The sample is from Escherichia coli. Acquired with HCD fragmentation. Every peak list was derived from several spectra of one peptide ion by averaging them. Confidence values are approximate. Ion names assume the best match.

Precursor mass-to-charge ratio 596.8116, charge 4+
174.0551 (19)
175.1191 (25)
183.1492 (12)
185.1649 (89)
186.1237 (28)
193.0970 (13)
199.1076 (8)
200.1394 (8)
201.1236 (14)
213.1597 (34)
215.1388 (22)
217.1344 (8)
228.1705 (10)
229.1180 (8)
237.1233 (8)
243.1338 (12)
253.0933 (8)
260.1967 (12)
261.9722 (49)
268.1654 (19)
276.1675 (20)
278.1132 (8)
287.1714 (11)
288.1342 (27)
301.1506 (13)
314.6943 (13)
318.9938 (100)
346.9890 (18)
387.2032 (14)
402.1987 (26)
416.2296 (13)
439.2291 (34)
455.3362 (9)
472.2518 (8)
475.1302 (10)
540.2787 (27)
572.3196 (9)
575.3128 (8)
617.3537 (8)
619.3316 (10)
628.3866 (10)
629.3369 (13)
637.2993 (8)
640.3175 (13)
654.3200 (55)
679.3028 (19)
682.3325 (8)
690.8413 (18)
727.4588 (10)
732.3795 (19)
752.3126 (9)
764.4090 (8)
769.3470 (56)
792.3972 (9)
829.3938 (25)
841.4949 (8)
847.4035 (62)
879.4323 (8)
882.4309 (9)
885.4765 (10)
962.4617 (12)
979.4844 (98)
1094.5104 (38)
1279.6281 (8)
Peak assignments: 175.1191 is y1; 276.1675 is y2; 439.2291 is y3; 540.2787 is y4; 654.3200 is y5; 769.3470 is y6; 882.4309 is y7; 979.4844 is y8; 1094.5104 is y9; 1279.6281 is y11; 640.3175 is y11++; 690.8413 is y12++; 829.3938 is y15++; 213.1597 is b2; 628.3866 is b5; 314.6943 is b5++; 841.4949 is b8; 637.2993 is y5-NH3; 962.4617 is y8-NH3; 682.3325 is y12-NH3++; 185.1649 is a2; 186.1237 is int GK; 201.1236 is int LD-CO; 228.1705 is int VK; 229.1180 is int LD; 278.1132 is int GGY; 287.1714 is int TGK; 288.1342 is int PW[Trp->Kynurenin]; 301.1506 is int GKD; 387.2032 is int PW[Trp->Kynurenin]V; 402.1987 is int TGKD; 416.2296 is int KPW[Trp->Kynurenin]
What it could be:
- LVKPW[Trp->Kynurenin]VGGYTGKDPLDNTYTR (prob. 0.99)
Modified residues: oxidation to kynurenine on W5
Theoretical neutral mass: 2383.2172 Da
Share of listed intensity explained: 59%
Cleavages seen: 15 of 20
Protein match: Periplasmic oligopeptide-binding protein OppA (oppA, P23843)
Position in protein: 516-536
Organism: Escherichia coli